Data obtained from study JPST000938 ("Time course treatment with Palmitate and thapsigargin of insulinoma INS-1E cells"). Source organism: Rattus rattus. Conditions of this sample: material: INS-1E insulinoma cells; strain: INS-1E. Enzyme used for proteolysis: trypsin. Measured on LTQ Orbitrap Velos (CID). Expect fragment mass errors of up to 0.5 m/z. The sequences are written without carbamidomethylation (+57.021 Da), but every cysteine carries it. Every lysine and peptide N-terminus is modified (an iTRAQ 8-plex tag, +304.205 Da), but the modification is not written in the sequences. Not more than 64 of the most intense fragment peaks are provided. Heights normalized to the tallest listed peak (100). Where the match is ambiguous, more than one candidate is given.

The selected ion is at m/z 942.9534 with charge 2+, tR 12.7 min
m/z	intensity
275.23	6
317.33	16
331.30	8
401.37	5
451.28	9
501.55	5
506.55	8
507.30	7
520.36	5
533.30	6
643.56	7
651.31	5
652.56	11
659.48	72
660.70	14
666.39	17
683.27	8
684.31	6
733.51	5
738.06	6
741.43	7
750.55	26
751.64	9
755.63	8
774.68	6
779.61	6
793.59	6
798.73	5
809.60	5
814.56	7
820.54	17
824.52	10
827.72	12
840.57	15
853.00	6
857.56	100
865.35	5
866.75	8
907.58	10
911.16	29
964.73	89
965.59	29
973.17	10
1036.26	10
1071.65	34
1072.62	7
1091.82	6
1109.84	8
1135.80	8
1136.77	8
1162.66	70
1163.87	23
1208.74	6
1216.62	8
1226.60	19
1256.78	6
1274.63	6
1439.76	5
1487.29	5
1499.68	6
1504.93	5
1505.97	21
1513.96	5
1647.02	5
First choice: SRSDVDM[Oxidation]DAAAEAAR (0.99)
Modified residues: oxidation on M7
Calculated monoisotopic mass: 1883.8950 Da
Matched intensity: 35%
Backbone bonds with an ion: 8 of 14
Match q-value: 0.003
Protein: Rho guanine nucleotide exchange factor 11 (Arhgef11, F1LQS9)
Position in protein: 705-719
Measured neutral mass: 1883.892 Da
Order not shown by the fragments: S1-D4, A14-R15
Fragment ions: b6 (964.73), y7 (659.48), b6+i (965.59), b4 (750.55), b8 (1226.60), b13^2 (820.54), y3 (317.33), y10 (1036.26), b4+i (751.64), y11 (1135.80), y8 (774.68), b8-18 (1208.74), b4-17 (733.51), a2 (520.36), b11 (1439.76)